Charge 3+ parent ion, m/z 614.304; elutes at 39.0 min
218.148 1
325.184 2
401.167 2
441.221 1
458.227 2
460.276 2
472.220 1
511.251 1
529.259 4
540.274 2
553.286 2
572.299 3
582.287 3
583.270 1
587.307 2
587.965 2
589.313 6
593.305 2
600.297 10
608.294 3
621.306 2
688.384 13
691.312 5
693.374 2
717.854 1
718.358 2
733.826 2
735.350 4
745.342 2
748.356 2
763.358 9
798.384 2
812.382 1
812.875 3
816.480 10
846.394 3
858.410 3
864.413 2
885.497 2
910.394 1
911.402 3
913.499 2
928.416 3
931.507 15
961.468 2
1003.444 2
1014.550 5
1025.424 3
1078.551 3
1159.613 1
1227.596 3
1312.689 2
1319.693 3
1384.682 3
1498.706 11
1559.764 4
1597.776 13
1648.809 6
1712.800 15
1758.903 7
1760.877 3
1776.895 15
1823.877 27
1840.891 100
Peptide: KDVDAAYM(ox)S(fo)KVELEAK [more likely than not, 80%] or KDVDAAYM(ox)SK(fo)VELEAK [less likely, 10%]
Protein's organism: Homo sapiens
Fragment assignments (top candidate):
mz,ion
218.148,y2
460.276,y4
589.313,y5
688.384,y6
816.480,y7
931.507,y8
1078.551,y9
621.306,y10 2+
1498.706,y13
1597.776,y14
1712.800,y15
458.227,b4
529.259,b5
600.297,b6
763.358,b7
910.394,b8
1025.424,b9
691.312,b12 2+
812.382,b14 2+
572.299,y5-NH3
913.499,y8-H2O
1014.550,y9-CH4SO
1648.809,y15-CH4SO
325.184,b3-H2O
511.251,b5-H2O
582.287,b6-H2O
583.270,b6-NH3
745.342,b7-H2O
846.394,b8-CH4SO
1559.764,b14-CH4SO
608.294,p-H2O 3+
1840.891,p
401.167,DVDA internal

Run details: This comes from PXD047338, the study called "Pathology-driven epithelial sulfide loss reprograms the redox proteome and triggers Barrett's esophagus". The analysed material came from Homo sapiens. Conditions of this sample: material: esophageal biopsy. The enzyme used for digestion was trypsin. Source instrument: timsTOF Pro 2.